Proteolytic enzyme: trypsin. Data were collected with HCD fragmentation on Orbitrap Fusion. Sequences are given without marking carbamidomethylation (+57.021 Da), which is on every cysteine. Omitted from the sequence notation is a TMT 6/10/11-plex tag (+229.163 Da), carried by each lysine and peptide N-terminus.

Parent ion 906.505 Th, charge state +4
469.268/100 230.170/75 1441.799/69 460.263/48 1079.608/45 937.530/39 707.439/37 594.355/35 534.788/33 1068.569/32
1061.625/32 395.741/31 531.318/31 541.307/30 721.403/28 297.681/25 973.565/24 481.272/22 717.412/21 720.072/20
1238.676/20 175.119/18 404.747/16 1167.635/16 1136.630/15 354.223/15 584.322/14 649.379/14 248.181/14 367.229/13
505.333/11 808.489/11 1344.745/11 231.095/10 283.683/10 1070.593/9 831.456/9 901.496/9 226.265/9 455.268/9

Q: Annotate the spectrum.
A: [(175.12, "y1+"), (541.31, "y5+"), (1061.63, "y7+"), (531.32, "y7++"), (1344.75, "y10+"), (1441.80, "y11+"), (721.40, "y11++"), (973.57, "y13++"), (649.38, "y13+++"), (1079.61, "y15++"), (720.07, "y15+++"), (1136.63, "y16++"), (367.23, "b1+"), (481.27, "b2+"), (594.36, "b3+"), (297.68, "b3++"), (707.44, "b4+"), (354.22, "b4++"), (808.49, "b5+"), (404.75, "b5++"), (937.53, "b6+"), (469.27, "b6++"), (1068.57, "b7+"), (534.79, "b7++"), (1167.64, "b8+"), (584.32, "b8++"), (1238.68, "b9+"), (1070.59, "y15-H2O++"), (395.74, "b5-H2O++"), (460.26, "b6-H2O++"), (231.10, "int. TE"), (505.33, "int. FK"), (717.41, "int. PDFK"), (901.50, "int. PPADYK"), (230.17, "tag ion")]

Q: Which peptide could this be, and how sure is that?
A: HNLITEMVALNPDFKPPADYKPPATR
Reliability: confident, 99%
Close rivals: none

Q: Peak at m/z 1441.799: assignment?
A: m/z: 1441.799 | Ion: y11+ | Description: the last 11 residues (PPADYKPPATR), charge 1+

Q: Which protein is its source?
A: Splicing factor 1 (SF1, Q15637), residues 110 to 135.

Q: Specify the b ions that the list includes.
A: b1, b2, b3, b4, b5, b6, b7, b8 and b9.